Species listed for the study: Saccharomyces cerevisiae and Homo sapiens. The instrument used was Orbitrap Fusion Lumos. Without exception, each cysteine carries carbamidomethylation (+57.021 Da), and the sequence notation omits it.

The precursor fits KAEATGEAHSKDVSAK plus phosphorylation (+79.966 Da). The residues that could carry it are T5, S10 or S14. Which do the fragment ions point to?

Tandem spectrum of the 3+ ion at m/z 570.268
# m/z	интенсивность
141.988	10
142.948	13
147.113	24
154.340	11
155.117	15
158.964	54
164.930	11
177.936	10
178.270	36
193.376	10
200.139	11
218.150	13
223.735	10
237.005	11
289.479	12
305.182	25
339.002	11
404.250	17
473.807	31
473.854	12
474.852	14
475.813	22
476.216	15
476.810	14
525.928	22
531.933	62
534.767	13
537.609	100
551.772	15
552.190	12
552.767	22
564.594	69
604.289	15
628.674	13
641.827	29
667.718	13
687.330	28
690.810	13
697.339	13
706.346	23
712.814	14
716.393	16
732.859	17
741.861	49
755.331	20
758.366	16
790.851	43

The ions y3 at 305.182 and y4 at 404.250 fit S10 and not S14. On the basis of y8^2 at 476.216, b7 at 687.330 and b8 at 758.366, the site that fits is S10, not T5. The modification is assigned to S10: KAEATGEAHS(ph)KDVSAK.

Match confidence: very strong
Peak labels: [(147.113, "y1"), (218.150, "y2"), (305.182, "y3"), (404.250, "y4"), (476.216, "y8^2"), (690.810, "y13^2"), (755.331, "y14^2"), (790.851, "y15^2"), (200.139, "b2"), (687.330, "b7"), (758.366, "b8"), (716.393, "y7-H3PO4"), (641.827, "y13-H3PO4^2"), (706.346, "y14-H3PO4^2"), (741.861, "y15-H3PO4^2"), (604.289, "b12-H3PO4^2"), (697.339, "b14-H3PO4^2"), (732.859, "b15-H3PO4^2"), (537.609, "precursor-H3PO4^3"), (564.594, "precursor-NH3^3")]